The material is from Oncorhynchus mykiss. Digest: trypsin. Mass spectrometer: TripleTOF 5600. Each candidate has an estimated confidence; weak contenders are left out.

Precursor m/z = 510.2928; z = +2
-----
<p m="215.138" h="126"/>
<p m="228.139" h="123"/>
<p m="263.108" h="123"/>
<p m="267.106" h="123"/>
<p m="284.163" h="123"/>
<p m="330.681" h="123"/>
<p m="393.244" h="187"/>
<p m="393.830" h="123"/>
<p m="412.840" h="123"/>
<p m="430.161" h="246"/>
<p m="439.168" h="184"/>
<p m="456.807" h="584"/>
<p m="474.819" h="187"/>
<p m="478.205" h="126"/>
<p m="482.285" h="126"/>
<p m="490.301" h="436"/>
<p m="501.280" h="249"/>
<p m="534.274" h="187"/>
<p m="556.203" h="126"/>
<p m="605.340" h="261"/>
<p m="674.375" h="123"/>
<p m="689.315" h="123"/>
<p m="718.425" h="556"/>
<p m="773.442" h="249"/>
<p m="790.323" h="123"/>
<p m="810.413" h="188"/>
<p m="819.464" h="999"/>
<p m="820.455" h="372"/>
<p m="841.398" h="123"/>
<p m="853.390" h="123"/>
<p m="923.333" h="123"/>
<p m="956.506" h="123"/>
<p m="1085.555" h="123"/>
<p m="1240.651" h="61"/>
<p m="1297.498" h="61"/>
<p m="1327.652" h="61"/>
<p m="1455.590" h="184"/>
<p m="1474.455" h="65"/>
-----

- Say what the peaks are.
  393.244 (y3 +FVK); 490.301 (y4 +P); 605.340 (y5 +D); 718.425 (y6 +L); 819.464 (y7 +T); 284.163 (b3-H2O); 501.280 (prec-H2O^2)

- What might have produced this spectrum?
  SLTLDPFVK 99%